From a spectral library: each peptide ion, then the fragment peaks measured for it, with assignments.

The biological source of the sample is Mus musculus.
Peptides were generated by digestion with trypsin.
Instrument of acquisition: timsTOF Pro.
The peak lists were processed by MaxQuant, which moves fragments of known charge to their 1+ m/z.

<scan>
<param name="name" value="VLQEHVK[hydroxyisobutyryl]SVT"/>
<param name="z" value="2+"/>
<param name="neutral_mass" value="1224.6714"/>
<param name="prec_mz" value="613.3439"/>
<mz_array>306.168 341.213 350.162 388.217 411.229 434.248 447.267 460.767 461.264 481.777 487.246 489.293 495.274 498.261 520.307 530.818 531.844 560.262 585.236 586.624 590.338 595.328 605.341 607.314 642.419 667.334 681.374 706.387 708.365 734.368 737.383 757.474 760.401 761.436 767.389 775.418 777.396 787.380 797.394 812.428 821.465 836.397 861.435 862.890 885.480 890.488 891.516 892.510 894.468 895.448 912.422 920.523 980.578 989.542 996.511 1001.500 1007.552 1009.568 1013.527 1016.547 1029.607 1078.627 1088.613 1106.615 1109.611 1124.586 1207.662 1225.588 1225.686</mz_array>
<intensity_array>5 3 2 1 2 2 3 4 12 5 3 3 6 4 4 6 3 2 3 4 3 5 10 6 2 2 1 1 3 2 3 3 2 2 2 1 3 1 2 1 1 2 3 2 2 4 1 4 2 2 2 40 2 27 2 2 61 2 22 2 2 35 41 33 1 1 15 16 100</intensity_array>
<assignment>"y3" "b3" "" "" "" "" "" "b7^2" "" "" "" "" "b8-H2O^2" "y8-H2O^2" "y4" "" "" "" "" "" "" "" "" "b5" "" "" "" "b6" "" "" "" "" "" "" "" "" "" "" "" "" "" "" "" "" "y7" "" "" "" "" "" "" "b7" "" "b8-H2O" "y8-NH3" "" "b8" "" "y8" "" "" "a9" "b9-H2O" "b9" "" "" "" "" "precursor"</assignment>
</scan>
Estimated confidence: high

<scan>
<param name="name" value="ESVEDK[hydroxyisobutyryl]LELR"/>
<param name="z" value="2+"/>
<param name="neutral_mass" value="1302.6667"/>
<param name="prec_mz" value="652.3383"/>
<mz_array>217.084 252.132 283.143 291.097 298.138 304.154 315.130 325.195 338.187 361.154 376.220 377.147 382.250 417.245 418.177 418.202 429.217 441.180 445.189 448.231 451.232 469.747 485.769 495.285 498.271 505.245 530.326 539.274 539.789 541.218 544.832 545.310 546.296 578.816 582.357 589.361 625.823 634.332 643.321 643.384 643.794 643.836 654.035 658.387 722.394 738.422 744.462 756.338 757.344 757.452 764.428 765.398 767.366 774.354 800.483 802.506 813.451 824.445 854.500 859.488 869.431 870.425 871.444 887.548 914.525 925.403 932.555 933.531 934.500 935.558 970.523 980.512 984.564 986.470 988.533 989.550 990.581 1004.520 1016.478 1059.482 1087.599 1088.626 1093.518 1120.478 1127.469 1140.468 1143.640 1159.462 1169.672 1187.678 1197.659 1203.698 1259.767 1282.558 1302.541 1302.774 1304.551 1307.666 1540.847 1739.958</mz_array>
<intensity_array>1 1 2 1 4 2 2 2 1 1 2 2 2 9 2 2 2 2 2 2 2 2 2 2 2 3 15 3 5 3 3 3 2 2 2 6 3 3 4 6 3 9 3 6 2 2 5 2 4 13 2 2 3 3 7 2 2 2 2 15 3 4 4 2 4 1 2 2 4 3 6 2 2 4 9 11 3 2 2 2 9 2 2 2 2 8 2 1 4 5 2 7 12 2 100 48 74 12 3 2</intensity_array>
<assignment>"b2" "" "" "" "b3-H2O" "" "" "" "" "" "" "" "" "y3" "" "" "" "" "b4" "" "" "" "y7-H2O^2" "" "" "" "y4" "" "" "" "" "" "" "y9-H2O^2" "" "" "" "" "" "" "" "" "" "" "" "" "y5" "b6-H2O" "" "" "" "" "" "b6" "" "" "" "" "" "y6" "b7-H2O" "" "" "" "" "" "" "" "" "" "y7-H2O" "" "" "" "y7" "" "" "" "b8" "" "y8" "" "" "" "" "" "" "" "" "" "" "" "" "" "" "" "" "" "" ""</assignment>
</scan>
Estimated confidence: high